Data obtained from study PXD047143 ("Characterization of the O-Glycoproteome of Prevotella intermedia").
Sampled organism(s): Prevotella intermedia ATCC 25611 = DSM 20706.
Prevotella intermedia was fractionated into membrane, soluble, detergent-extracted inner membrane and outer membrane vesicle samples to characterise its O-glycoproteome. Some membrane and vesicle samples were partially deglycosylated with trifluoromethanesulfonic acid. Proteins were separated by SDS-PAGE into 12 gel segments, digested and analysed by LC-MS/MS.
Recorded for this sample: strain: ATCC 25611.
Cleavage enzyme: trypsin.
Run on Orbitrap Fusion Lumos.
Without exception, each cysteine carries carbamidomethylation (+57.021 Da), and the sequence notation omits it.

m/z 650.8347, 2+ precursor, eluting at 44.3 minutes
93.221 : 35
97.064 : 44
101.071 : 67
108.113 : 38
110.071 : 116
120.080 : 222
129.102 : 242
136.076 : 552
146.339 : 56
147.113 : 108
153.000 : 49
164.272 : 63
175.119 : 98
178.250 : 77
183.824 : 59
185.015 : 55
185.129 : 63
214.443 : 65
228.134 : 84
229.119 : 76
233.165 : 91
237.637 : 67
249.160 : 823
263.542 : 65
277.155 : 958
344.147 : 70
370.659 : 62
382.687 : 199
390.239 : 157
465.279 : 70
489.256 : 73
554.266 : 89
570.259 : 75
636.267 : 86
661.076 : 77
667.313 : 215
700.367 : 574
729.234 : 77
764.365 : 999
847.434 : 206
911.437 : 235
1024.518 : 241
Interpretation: IYIFPPM[Oxidation]EFK (almost certain, 99%)
Elemental formula: C65H93N11O15S | Calculated monoisotopic mass: 1299.6573 Da | Mass error: -1.9 ppm | Cleavages seen: 6 of 9 | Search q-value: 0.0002 | Stretches of unproven order: I1-Y2, M7-F9
Assigned peaks: 120.08 is F immonium, 129.10 is y1-H2O, 136.08 is Y immonium, 147.11 is y1, 249.16 is a2, 277.16 is b2, 382.69 is y6++, 390.24 is b3, 570.26 is y4, 667.31 is y5, 700.37 is y6-CH4SO, 764.37 is y6, 847.43 is y7-CH4SO, 911.44 is y7, 1024.52 is y8